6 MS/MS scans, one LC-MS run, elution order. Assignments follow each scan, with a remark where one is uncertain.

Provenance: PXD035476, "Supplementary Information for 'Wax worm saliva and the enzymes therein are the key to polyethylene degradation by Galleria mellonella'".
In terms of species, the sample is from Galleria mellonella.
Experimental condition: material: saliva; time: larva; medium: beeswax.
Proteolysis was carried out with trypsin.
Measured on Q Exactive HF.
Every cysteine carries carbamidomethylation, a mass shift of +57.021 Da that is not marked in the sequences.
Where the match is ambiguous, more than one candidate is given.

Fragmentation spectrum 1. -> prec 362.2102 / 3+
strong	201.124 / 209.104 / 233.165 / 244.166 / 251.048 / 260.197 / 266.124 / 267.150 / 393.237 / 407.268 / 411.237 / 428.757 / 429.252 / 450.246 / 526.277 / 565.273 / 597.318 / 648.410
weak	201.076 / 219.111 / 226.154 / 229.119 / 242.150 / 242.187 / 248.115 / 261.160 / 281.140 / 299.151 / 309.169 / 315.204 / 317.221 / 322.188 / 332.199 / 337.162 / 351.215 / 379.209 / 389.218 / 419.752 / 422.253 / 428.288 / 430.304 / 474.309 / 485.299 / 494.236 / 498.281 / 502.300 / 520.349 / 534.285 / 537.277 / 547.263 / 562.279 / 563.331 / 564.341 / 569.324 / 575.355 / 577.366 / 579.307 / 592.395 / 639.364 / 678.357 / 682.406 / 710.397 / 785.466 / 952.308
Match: DLAARLPSNK (prob. 40%); else other (prob. 60%)
Marked peaks: 201.124: a2, 393.237: y7^2, 428.757: y8^2, 485.299: y9^2, 261.160: y2, 785.466: y7, 229.119: b2, 419.752: y8-H2O^2

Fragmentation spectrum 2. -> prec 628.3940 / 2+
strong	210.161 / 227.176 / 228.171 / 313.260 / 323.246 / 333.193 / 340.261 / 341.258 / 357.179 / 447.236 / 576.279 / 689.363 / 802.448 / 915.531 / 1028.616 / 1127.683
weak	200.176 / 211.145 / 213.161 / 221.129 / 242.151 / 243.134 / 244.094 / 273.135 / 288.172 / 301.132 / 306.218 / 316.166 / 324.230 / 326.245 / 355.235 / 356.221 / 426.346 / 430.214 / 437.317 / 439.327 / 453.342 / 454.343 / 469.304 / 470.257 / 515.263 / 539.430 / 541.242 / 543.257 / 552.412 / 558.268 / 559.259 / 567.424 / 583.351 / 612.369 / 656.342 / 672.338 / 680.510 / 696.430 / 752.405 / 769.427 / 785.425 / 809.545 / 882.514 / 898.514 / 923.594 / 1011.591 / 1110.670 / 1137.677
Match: KVLLLLENWK (prob. 99%)
Marked peaks: 1028.616: y8, 802.448: y6, 689.363: y5, 915.531: y7, 447.236: y3, 576.279: y4, 227.176: int. LL, 333.193: y2, 1127.683: y9, 340.261: int. LLL, 313.260: a3, 357.179: int. LEN, 341.258: b3, 210.161: b2-H2O, 323.246: b3-H2O, 228.171: b2, 211.145: b2-NH3, 454.343: b4, 326.245: int. VLL, 426.346: a4, 273.135: int. NW-CO, 200.176: a2, 558.268: y4-H2O, 430.214: y3-NH3, 469.304: int. LLLE, 567.424: b5, 356.221: int. LLE, 213.161: int. VL, 244.094: int. EN, 539.430: a5, 672.338: y5-NH3, 439.327: int. VLLL, 301.132: int. NW, 809.545: b7, 324.230: b3-NH3, 243.134: int. LE, 1011.591: y8-NH3, 680.510: b6, 923.594: b8, 785.425: y6-NH3, 543.257: int. LENW, 453.342: int. LLLL, 316.166: y2-NH3, 437.317: b4-NH3

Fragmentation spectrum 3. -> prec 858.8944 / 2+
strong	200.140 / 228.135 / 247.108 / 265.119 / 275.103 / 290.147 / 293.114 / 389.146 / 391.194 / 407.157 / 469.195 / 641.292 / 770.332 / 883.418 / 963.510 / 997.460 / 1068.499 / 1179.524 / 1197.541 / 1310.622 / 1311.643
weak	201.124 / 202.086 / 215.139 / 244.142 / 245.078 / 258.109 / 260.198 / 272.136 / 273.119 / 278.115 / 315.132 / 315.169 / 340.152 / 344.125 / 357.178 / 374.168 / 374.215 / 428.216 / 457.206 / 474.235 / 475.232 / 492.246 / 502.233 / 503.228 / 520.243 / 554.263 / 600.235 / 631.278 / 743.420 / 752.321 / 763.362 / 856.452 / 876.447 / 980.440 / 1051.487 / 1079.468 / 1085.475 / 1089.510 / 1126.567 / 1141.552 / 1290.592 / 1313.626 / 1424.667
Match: GEAM(+15.99)WYGYQQLQAR (prob. 80%); else GEAMW(+15.99)YGYQQLQAR (prob. 10%)
These differ only in where the modification sits.
Marked peaks, taking the likeliest candidate: 963.510: y8, 258.109: b3, 1126.567: y9, 743.420: y6, 374.215: y3

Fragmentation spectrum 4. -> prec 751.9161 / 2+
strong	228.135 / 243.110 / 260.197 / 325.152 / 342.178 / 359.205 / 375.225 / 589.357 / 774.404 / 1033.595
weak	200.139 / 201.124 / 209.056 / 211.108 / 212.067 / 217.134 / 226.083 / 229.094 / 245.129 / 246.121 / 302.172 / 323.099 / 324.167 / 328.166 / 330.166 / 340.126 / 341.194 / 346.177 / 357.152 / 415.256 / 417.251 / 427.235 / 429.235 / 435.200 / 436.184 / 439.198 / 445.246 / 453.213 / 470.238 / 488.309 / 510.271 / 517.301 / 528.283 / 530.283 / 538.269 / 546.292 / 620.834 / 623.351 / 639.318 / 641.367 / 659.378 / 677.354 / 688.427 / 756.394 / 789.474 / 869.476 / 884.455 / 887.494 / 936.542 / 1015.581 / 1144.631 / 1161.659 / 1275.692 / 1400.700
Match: LNNQPFTVTIDIK (prob. 99%)
Marked peaks: 1033.595: y9, 228.135: b2, 589.357: y5, 342.178: b3, 260.197: y2, 325.152: b3-NH3, 243.110: int. NQ, 375.225: y3, 789.474: y7, 346.177: int. PFT, 688.427: y6, 936.542: y8, 330.166: int. TID, 488.309: y4, 211.108: b2-NH3, 470.238: b4, 229.094: int. NN, 328.166: int. PFT-H2O, 1144.631: y10-NH3, 357.152: int. NNQ, 546.292: int. PFTVT, 445.246: int. PFTV, 245.129: int. PF, 453.213: b4-NH3, 217.134: int. PF-CO, 1275.692: y11, 1015.581: y9-H2O, 200.139: a2, 429.235: int. VTID, 201.124: int. TV, 517.301: y9^2, 659.378: int. PFTVTI, 324.167: b3-H2O, 1161.659: y10, 302.172: int. TVT, 415.256: int. TVTI

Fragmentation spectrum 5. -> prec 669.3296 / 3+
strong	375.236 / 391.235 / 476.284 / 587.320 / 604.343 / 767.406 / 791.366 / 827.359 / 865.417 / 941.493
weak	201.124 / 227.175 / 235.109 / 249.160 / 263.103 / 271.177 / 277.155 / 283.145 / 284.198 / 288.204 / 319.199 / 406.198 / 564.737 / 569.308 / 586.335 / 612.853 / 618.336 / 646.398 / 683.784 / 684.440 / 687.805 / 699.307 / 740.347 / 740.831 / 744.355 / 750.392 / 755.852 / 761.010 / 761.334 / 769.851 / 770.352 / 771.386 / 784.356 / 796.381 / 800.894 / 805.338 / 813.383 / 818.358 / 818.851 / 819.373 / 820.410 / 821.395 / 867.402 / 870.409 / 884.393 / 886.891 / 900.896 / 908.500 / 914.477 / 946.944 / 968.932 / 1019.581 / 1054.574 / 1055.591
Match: no confident match

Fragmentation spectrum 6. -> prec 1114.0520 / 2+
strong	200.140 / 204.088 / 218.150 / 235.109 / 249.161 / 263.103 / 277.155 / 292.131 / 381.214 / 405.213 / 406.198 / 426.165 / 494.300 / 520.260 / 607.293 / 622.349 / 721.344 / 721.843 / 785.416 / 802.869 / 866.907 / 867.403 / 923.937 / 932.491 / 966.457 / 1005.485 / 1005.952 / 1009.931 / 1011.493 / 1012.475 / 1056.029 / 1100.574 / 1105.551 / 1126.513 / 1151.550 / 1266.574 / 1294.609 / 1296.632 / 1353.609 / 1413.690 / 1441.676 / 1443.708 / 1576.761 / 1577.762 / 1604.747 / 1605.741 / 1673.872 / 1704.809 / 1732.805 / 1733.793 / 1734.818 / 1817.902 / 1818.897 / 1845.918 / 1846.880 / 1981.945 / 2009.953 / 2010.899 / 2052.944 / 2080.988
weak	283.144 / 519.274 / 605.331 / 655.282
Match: unassigned